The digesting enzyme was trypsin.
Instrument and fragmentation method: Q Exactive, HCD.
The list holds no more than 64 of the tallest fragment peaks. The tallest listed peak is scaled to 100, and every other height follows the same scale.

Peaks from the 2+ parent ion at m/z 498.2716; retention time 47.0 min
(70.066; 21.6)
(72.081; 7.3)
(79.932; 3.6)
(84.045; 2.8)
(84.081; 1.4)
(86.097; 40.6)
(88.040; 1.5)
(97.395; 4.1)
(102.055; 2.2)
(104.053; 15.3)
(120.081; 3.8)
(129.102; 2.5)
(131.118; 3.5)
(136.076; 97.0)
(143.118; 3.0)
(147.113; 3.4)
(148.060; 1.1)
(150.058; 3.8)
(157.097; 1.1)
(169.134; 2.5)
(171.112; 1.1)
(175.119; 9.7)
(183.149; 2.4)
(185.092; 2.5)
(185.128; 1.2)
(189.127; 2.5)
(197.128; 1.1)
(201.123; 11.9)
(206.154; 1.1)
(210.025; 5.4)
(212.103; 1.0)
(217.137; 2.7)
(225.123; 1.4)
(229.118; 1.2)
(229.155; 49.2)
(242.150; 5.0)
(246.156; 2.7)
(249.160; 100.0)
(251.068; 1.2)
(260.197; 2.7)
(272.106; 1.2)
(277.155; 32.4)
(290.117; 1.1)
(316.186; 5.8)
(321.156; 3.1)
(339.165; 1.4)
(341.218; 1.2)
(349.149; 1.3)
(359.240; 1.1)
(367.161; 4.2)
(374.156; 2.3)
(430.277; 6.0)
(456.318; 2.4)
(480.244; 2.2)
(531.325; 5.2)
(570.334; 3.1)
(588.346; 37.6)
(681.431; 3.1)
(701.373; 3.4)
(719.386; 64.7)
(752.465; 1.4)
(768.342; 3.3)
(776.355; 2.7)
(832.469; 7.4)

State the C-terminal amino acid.
R = arginine.

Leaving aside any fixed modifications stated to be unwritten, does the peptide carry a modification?
No, none to report.

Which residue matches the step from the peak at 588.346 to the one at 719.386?
A residue mass of 131.040, that of methionine (M), matches the observed gap of 131.040.

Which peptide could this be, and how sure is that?
YLMGTAIAR
Estimated confidence: 99%
Competing matches: none

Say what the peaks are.
imm(L/I) 86.097
imm(M) 104.053
imm(Y) 136.076
y1 175.119
internal-AI 185.128
y2 246.156
a2 249.160
internal-MGT-H2O 272.106
b2 277.155
internal-MGT 290.117
y3 359.240
y4 430.277
y5 531.325
y6-H2O 570.334
y6 588.346
y7-H2O 701.373
y7 719.386
y8 832.469

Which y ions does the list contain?
y1, y2, y3, y4, y5, y6, y7 and y8.

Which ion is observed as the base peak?
That peak, m/z 249.160, is a2: the first 2 residues (YL), charge 1+, minus CO.

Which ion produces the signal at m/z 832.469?
m/z 832.469 is labelled y8, which refers to the last 8 residues (LMGTAIAR), charge 1+.

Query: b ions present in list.
b2.